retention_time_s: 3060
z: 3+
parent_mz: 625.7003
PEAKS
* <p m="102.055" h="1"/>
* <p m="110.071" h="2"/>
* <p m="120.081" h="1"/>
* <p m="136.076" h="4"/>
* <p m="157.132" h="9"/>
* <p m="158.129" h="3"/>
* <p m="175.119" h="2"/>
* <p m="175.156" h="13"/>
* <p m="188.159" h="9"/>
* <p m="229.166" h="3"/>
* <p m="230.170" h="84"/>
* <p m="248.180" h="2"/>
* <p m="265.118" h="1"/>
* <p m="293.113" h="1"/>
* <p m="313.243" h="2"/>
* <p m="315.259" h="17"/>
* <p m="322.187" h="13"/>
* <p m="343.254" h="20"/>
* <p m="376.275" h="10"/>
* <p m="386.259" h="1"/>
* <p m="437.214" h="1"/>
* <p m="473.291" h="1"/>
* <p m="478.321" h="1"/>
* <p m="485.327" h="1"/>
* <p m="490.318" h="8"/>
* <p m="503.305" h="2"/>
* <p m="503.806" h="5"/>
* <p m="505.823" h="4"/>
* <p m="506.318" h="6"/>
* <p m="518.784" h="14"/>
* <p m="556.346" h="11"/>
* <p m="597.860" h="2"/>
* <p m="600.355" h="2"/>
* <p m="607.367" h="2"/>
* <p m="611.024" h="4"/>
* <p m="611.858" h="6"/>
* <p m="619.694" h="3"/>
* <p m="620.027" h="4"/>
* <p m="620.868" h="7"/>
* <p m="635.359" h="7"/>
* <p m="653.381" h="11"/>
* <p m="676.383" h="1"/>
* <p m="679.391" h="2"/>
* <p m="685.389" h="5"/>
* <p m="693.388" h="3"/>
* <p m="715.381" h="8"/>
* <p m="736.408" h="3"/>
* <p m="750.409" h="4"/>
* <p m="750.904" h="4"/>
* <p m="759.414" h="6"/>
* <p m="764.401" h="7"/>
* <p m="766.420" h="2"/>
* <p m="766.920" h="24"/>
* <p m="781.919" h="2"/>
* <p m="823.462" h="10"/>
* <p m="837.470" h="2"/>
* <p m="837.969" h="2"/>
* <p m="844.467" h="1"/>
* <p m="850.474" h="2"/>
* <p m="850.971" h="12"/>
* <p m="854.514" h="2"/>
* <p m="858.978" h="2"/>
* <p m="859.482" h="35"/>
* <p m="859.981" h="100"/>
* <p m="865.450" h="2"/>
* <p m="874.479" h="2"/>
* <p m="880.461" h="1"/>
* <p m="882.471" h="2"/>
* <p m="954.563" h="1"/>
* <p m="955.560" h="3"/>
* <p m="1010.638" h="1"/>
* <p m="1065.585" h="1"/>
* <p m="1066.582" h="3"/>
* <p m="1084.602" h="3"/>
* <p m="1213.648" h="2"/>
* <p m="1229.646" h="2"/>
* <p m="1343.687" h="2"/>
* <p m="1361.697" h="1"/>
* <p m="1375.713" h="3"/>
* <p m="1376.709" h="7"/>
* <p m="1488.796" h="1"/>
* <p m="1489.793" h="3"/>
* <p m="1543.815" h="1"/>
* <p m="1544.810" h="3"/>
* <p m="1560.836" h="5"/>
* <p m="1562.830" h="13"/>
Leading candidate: (tmt)-IYEETK(tmt)YNK(tmt)
Est. probability: 0.99
Competing matches: none
Mods: a TMT 6/10/11-plex tag on the N-terminus, a TMT 6/10/11-plex tag on K6 and a TMT 6/10/11-plex tag on K9; Monoisotopic mass: 1874.0758 Da; Precursor mass error: +1.7 ppm; Explained intensity: 43%; Stretches of unproven order: none
Fragment assignments: tag ion 230.170 | y8^2+ 766.920 | b1 343.254 | a1 315.259 | y5^2+ 556.346 | y3 653.381 | y1 376.275 | y2 490.318 | b3 635.359 | y6^2+ 620.868 | b4 764.401 | b6^2+ 611.858 | b2 506.318 | y7^2+ 685.389 | b8^2+ isotope 750.904 | b8^2+ 750.409 | y4^2+ 505.823 | imm(Y) 136.076 | precursor-17^3+ 620.027 | a4 736.408 | b7^2+ 693.388 | precursor-18^3+ 619.694 | b5 865.450 | a3 607.367 | a2 478.321 | imm(E) 102.055 | y2-17 473.291 | y4 1010.638 | y7-18^2+ 676.383

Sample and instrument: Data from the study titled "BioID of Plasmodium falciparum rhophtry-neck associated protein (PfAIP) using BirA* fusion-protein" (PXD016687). Biological source: Plasmodium falciparum. Sample details: material: schizont-infected erythrocytes; genotype: PfAIP-2xFKBP-GFP with mCherry-FRB-BirA* ligase; extract: streptavidin enrichment of biotinylated proteins; method: TMT labelling, nanoLC-MS/MS Q Exactive Plus, positive DDA; mixed samples: rapalog-treated and untreated. The digesting enzyme was trypsin.